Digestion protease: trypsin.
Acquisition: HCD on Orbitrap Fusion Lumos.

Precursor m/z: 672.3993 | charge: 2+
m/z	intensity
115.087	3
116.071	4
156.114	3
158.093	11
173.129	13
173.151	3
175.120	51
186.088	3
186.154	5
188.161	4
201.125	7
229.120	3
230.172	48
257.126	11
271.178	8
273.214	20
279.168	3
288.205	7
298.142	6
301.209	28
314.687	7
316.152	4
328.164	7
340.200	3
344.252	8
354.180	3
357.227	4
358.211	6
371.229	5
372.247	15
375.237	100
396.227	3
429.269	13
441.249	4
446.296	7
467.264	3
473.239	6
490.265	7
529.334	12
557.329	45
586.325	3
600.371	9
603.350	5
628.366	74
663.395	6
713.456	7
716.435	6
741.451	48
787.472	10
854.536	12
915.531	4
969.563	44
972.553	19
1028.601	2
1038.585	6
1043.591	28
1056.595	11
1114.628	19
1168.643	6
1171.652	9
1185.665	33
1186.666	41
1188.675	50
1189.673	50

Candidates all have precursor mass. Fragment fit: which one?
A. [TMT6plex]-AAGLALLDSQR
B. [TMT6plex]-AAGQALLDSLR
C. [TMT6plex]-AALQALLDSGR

Candidate B.

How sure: 99%
Matched peaks: 175.120 is y1 | 288.205 is y2 | 375.237 is y3 | 490.265 is y4 | 603.350 is y5 | 716.435 is y6 | 787.472 is y7 | 915.531 is y8 | 972.553 is y9 | 1043.591 is y10 | 301.209 is b1 | 372.247 is b2 | 429.269 is b3 | 557.329 is b4 | 628.366 is b5 | 741.451 is b6 | 854.536 is b7 | 969.563 is b8 | 1056.595 is b9 | 158.093 is y1-NH3 | 271.178 is y2-NH3 | 357.227 is y3-H2O | 358.211 is y3-NH3 | 473.239 is y4-NH3 | 586.325 is y5-NH3 | 1038.585 is b9-H2O | 273.214 is a1 | 344.252 is a2 | 529.334 is a4 | 600.371 is a5 | 713.456 is a6 | 1028.601 is a9 | 663.395 is parent-H2O 2+ | 173.129 is int(SL-CO) | 186.088 is int(GQ) | 201.125 is int(SL) | 229.120 is int(LD) | 257.126 is int(AGQ) | 298.142 is int(LDS-H2O) | 316.152 is int(LDS) | 328.164 is int(AGQA) | 230.172 is tag ion